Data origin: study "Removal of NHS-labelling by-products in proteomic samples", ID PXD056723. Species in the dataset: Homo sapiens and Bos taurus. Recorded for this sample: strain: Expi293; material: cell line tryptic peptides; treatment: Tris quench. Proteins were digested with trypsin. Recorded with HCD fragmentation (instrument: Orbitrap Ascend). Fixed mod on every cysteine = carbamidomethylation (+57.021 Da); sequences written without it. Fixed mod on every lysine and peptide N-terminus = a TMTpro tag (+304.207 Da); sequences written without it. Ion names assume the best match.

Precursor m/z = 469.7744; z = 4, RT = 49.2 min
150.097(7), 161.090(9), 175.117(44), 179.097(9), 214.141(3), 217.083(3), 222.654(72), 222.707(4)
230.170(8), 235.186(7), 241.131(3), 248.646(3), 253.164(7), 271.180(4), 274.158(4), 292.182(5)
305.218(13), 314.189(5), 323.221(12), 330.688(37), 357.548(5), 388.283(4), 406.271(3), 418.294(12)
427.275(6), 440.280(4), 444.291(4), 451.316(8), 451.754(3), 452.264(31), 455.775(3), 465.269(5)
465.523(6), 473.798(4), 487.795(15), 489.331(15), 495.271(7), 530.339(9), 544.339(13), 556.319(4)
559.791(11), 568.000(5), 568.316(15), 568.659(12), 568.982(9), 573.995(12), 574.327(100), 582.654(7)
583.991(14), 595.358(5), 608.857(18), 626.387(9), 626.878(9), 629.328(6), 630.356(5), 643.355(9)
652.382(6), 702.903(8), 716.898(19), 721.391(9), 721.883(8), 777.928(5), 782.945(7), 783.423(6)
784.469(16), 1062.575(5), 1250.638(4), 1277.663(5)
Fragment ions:
y1	175.117
y3-NH3 2+	214.141
y3 2+	222.654
y2-NH3	314.189
y5 2+	330.688
b1	418.294
y3-NH3	427.275
b5 2+	444.291
y7 2+	451.754
prec-H2O 4+	465.269
prec-NH3 4+	465.523
b6 2+	487.795
b2	489.331
y8 2+	495.271
b7 2+	544.339
y4-NH3	556.319
y9 2+	559.791
b12 3+	568.000
b8 2+	608.857
y10-NH3 2+	629.328
y5-NH3	643.355
b9 2+	652.382
b10 2+	716.898
y12-NH3 2+	721.391
Leading candidate: LAIRESIESEIRR, probability 99%
Formula: C74[13C]7H143N23[15N]2O25
Theoretical neutral mass: 1875.0862 Da
Mass error: -9.4 ppm
Neutral mass: 1875.068 Da